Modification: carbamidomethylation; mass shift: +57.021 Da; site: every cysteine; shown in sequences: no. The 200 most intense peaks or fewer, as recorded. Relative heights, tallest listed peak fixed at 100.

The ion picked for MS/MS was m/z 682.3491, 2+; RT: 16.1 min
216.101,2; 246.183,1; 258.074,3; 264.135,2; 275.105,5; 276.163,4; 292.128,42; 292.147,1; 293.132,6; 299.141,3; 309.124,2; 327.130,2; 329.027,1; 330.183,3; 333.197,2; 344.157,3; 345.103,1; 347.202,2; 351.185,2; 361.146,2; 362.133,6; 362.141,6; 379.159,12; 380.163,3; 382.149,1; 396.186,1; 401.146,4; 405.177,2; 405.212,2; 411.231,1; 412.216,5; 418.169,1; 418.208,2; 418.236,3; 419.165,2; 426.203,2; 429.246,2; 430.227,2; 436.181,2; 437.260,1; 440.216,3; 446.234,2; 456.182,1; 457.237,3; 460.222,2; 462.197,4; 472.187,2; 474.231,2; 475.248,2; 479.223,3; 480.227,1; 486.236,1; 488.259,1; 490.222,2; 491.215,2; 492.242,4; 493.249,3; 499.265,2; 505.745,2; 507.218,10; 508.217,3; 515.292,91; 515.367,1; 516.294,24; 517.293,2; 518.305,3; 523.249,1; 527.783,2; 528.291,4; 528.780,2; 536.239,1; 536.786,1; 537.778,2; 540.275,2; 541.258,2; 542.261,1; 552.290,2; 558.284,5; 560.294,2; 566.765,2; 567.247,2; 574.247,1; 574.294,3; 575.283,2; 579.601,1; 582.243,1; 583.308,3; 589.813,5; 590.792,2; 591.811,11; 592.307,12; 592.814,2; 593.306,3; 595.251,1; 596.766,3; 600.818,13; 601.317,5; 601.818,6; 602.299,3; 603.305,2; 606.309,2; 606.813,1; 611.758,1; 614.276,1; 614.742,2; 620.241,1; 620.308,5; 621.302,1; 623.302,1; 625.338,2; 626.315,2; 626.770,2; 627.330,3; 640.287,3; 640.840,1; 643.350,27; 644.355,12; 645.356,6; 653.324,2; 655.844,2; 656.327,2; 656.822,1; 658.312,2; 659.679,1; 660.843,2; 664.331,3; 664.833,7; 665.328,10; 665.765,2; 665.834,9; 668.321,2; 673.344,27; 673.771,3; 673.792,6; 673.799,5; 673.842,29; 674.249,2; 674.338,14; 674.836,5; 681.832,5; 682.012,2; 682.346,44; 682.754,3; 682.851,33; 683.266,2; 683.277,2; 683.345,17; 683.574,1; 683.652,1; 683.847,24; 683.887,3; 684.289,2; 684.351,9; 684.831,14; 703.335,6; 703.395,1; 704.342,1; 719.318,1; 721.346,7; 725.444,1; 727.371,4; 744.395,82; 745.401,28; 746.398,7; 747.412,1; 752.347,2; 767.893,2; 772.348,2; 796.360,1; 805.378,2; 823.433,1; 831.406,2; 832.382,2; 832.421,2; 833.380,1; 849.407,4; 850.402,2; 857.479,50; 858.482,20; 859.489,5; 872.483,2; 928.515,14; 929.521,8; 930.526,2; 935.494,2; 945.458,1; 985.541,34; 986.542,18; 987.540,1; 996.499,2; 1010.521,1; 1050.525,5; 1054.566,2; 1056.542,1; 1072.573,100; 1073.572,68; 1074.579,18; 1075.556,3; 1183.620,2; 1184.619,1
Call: YQSGALTQPAATR
Estimated probability: 99%
Modified residues: none
Calculated mass: 1362.6892 Da
Explained intensity: 73%
Cleavages seen: 11 of 12
Measured neutral mass: 1362.684 Da
Fragment matches: 264.135 a2; 275.105 b2-NH3; 276.163 y2; 292.128 b2; 293.132 b2 iso1; 344.157 int(QSGA); 347.202 y3; 361.146 b3-H2O; 362.133 b3-NH3; 379.159 b3; 380.163 b3 iso1; 418.169 b4-H2O; 418.236 y4; 429.246 y8++; 436.181 b4; 479.223 a5; 480.227 a5 iso1; 507.218 b5; 508.217 b5 iso1; 515.292 y5; 516.294 y5 iso1; 517.293 y5 iso2; 527.783 y11-H2O++; 536.786 y11++; 591.811 y12-H2O++; 592.307 y12-NH3++; 592.814 y12-NH3++ iso1; 600.818 y12++; 601.317 y12++ iso1; 601.818 y12++ iso2; 602.299 b6-H2O; 603.305 b6-H2O iso1; 620.308 b6; 625.338 y6-H2O; 626.315 y6-NH3; 643.350 y6; 644.355 y6 iso1; 645.356 y6 iso2; 673.344 parent-H2O++; 673.842 parent-NH3++; 674.338 parent-NH3++ iso1; 674.836 parent-NH3++ iso2; 682.346 parent++; 682.851 parent++ iso1; 703.335 b7-H2O; 704.342 b7-H2O iso1; 721.346 b7; 727.371 y7-NH3; 744.395 y7; 745.401 y7 iso1; 746.398 y7 iso2; 831.406 b8-H2O; 832.382 b8-NH3; 833.380 b8-NH3 iso1; 849.407 b8; 857.479 y8; 858.482 y8 iso1; 859.489 y8 iso2; 928.515 y9; 929.521 y9 iso1; 930.526 y9 iso2; 985.541 y10; 986.542 y10 iso1; 987.540 y10 iso2; 1054.566 y11-H2O; 1072.573 y11; 1073.572 y11 iso1; 1074.579 y11 iso2

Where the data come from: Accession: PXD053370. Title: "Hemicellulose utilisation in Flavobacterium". The sample analysed here came from Flavobacterium sp. F52. The sample: strain: DSM2064 (UW101); material: whole cells; medium: minimal A medium with xyloglucan. For digestion, trypsin was used. Data were collected on Orbitrap Fusion.